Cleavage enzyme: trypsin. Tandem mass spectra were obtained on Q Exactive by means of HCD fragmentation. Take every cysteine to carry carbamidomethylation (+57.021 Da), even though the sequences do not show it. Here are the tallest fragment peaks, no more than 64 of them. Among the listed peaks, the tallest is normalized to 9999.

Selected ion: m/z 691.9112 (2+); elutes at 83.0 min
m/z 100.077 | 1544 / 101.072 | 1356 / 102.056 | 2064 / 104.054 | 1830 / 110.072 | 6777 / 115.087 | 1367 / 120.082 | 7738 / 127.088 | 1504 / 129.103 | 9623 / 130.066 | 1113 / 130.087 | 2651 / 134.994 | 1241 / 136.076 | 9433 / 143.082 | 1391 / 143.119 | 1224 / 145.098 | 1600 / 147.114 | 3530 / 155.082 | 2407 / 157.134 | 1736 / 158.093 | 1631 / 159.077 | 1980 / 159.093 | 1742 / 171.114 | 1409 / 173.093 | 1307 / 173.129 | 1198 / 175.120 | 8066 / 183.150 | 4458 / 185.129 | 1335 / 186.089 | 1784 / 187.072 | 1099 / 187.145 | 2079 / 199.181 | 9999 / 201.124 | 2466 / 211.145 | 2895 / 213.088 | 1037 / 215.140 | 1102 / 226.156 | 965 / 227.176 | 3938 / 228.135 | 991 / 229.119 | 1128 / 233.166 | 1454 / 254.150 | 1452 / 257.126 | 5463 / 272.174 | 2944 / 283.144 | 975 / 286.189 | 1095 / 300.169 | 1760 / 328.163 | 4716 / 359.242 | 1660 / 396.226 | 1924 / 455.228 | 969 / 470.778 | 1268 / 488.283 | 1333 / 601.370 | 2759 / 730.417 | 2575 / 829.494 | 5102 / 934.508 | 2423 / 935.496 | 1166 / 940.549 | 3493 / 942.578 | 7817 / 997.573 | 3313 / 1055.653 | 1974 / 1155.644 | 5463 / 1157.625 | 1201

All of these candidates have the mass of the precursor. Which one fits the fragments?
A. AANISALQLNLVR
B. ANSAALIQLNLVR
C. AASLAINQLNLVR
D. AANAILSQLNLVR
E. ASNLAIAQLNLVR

Answer: D
In terms of matched b and y ions, the counts are 3 for A, 2 for B, 2 for C, 7 for D and 2 for E.

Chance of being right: 95%
Fragment assignments: y1 = 175.12, y7 = 829.49, y8 = 942.58, y9 = 1055.65, b2 = 143.08, b3 = 257.13, b4 = 328.16, y1-NH3 = 158.09, a2 = 115.09, a4 = 300.17, imm. Q = 101.07
Probable second peptide in the scan: ILGTGPIELEALR (2+), giving b2 = 227.18, y3 = 359.24, y4 = 488.28, y5 = 601.37, y6 = 730.42, y8 = 940.55, y9 = 997.57, y11 = 1155.64